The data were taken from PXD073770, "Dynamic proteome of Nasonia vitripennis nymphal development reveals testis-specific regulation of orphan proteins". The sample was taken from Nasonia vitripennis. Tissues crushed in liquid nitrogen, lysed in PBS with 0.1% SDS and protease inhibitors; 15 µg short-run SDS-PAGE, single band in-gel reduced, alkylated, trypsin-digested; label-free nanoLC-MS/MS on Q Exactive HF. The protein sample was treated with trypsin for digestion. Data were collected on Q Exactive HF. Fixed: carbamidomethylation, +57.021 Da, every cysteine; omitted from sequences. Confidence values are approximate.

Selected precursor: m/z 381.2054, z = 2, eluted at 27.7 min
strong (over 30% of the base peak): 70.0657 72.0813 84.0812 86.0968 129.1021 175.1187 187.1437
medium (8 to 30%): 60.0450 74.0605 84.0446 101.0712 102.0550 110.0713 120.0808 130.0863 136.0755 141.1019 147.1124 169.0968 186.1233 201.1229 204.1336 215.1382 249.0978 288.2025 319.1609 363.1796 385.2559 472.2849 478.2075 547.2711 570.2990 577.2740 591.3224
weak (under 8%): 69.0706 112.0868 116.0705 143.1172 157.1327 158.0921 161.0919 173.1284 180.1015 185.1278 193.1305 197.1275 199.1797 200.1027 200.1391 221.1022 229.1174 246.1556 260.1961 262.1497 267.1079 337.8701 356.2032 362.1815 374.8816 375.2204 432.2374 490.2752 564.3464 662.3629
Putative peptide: TIDLDGK (prob. 99%)
Modified residues: none | Calculated mass: 760.3967 Da | Error: -0.6 ppm | Intensity explained: 48% | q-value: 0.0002 | Protein match: Ras-related protein Rab-1A (100114465, A0A7M7GC71) | Protein positions: 52-58 | Protein's organism: Nasonia vitripennis | Order not shown by the fragments: T1-I2, D3-L4
Peaks accounted for:
mz,ion
74.06,a(1)
84.08,immonium K-NH3
86.10,immonium L/I
129.10,y(1)-H2O
130.09,y(1)-NH3
147.11,y(1)
186.12,y(2)-H2O
187.14,a(2)
197.13,b(2)-H2O
204.13,y(2)
215.14,b(2)
319.16,y(3)
547.27,y(5)